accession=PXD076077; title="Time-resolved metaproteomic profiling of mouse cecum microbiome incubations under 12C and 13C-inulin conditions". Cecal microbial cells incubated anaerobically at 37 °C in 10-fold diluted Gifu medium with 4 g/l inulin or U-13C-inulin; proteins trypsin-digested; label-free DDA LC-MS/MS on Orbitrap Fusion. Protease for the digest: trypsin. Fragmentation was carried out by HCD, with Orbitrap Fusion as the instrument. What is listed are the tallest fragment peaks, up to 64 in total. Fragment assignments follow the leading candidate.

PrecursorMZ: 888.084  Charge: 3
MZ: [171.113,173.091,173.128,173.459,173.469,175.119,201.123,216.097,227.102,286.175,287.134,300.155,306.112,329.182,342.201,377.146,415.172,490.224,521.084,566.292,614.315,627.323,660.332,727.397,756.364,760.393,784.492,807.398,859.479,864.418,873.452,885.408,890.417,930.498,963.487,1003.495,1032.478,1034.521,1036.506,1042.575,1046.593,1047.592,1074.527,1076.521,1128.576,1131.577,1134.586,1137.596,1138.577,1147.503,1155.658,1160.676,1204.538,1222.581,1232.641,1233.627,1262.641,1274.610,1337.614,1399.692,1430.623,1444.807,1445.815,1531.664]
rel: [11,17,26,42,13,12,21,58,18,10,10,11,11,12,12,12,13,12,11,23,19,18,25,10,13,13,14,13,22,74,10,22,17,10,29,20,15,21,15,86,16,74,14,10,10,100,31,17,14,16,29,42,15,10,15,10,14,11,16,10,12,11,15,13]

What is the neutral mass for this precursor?
Evaluating 3 × (m/z − 1.00728) gives 2661.230 Da.

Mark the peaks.
175.119: y1
490.224: y4
660.332: y6
807.398: y7
864.418: y8
963.487: y9
1034.521: y10
1131.577: y11
566.292: y11^2
415.172: b3
627.323: b5
756.364: b6
885.408: b7
1032.478: b8
1147.503: b9
1430.623: b12
1531.664: b13
287.134: y2-NH3
300.155: IGE internal
342.201: LVE internal

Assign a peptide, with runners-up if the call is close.
YNHLVEEFDGPETPAVGFGIGEER - almost certain, 99%

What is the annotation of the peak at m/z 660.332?
At m/z 660.332: y6, corresponding to the last 6 residues (GIGEER), charge 1+.

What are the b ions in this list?
b3, b5, b6, b7, b8, b9, b12 and b13.